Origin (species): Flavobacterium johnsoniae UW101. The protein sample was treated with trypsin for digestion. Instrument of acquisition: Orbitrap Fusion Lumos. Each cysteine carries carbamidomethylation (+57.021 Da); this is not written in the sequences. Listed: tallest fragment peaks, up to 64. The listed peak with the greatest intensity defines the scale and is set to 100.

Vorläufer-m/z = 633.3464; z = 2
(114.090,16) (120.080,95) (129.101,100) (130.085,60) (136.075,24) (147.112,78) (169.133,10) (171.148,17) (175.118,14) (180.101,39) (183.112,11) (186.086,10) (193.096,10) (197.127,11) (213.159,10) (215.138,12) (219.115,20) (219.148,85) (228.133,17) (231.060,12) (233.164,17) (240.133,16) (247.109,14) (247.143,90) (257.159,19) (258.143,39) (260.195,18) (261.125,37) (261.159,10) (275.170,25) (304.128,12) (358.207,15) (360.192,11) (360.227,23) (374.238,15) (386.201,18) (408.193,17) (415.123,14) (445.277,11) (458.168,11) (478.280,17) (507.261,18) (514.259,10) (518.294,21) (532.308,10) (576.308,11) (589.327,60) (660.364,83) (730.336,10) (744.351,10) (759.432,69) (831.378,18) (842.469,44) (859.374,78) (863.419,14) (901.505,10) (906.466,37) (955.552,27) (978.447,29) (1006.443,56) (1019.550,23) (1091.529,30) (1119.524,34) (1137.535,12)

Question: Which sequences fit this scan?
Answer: VFLM(+15.99)VAGSAVQK
Estimated confidence: confident

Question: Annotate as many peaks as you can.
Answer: y1-H2O at 129.101, Imm-F at 120.080, b2 at 247.143, a2 at 219.148, y7 at 660.364, y1 at 147.112, y8 at 759.432, y1-NH3 at 130.085, y6 at 589.327, y9-CH4SO at 842.469, y2-NH3 at 258.143, LM(+15.99) internal at 261.125, y9 at 906.466, y10-CH4SO at 955.552, y2 at 275.170, b3 at 360.227, y10 at 1019.550, M(+15.99)V-CO internal at 219.115, y2-H2O at 257.159, b4 at 507.261, SAVQ internal at 386.201, VQ internal at 228.133, FLM(+15.99) internal at 408.193, FL-CO internal at 233.164, y3 at 374.238, M(+15.99)V internal at 247.109, LM(+15.99)V internal at 360.192, y4 at 445.277, FL internal at 261.159, y5 at 532.308

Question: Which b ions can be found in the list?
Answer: b2, b3 and b4.

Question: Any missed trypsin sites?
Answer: Count: 0.

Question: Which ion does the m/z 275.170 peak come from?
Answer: Identity of m/z 275.170: y2 - the last 2 residues (QK), charge 1+.